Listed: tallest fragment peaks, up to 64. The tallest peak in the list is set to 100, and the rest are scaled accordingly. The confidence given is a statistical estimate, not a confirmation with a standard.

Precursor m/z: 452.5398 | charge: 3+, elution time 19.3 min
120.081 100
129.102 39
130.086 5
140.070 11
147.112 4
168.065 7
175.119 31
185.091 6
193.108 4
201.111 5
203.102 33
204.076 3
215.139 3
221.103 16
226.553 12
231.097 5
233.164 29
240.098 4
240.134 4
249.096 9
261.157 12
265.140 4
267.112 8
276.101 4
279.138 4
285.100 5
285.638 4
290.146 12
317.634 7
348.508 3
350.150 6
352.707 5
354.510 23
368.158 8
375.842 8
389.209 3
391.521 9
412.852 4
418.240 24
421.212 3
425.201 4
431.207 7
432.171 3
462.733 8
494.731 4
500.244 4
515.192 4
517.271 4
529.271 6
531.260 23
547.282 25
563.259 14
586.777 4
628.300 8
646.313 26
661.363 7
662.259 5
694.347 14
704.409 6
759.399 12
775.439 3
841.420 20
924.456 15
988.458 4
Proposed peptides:
- TEHM(ox)FFEKDR | 99%
Chemical formula: C59H86N16O19S
Matched intensity: 56%
Cleavages seen: 8 of 9
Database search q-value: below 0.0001
From protein: Pyruvate, phosphate dikinase (Ferpe_0884, H9UBV4)
Organism: Fervidobacterium pennivorans
Observed mass: 1354.598 Da
Fragment ions: 120.081: imm. F | 175.119: y1 | 201.111: y3-NH3^2 | 203.102: a2 | 231.097: b2 | 249.096: b4-H2O^2 | 265.140: y4-H2O^2 | 285.100: HM(ox) internal | 290.146: y2 | 350.150: b3-H2O | 368.158: b3 | 375.842: y8^3 | 418.240: y3 | 421.212: y6^2 | 431.207: parent-CH4SO^3 | 432.171: HM(ox)F internal | 462.733: y7-CH4SO^2 | 494.731: y7^2 | 515.192: b4 | 529.271: y4-H2O | 531.260: y8-CH4SO^2 | 547.282: y4 | 563.259: y8^2 | 662.259: b5 | 694.347: y5 | 841.420: y6 | 924.456: y7-CH4SO | 988.458: y7

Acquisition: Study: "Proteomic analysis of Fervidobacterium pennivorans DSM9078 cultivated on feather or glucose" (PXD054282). Source organism: Fervidobacterium pennivorans DSM 9078. Recorded for this sample: strain: DSM 9078; genome: CP003260. Digestion protease: trypsin. Instrument for these spectra: Orbitrap Exploris 480.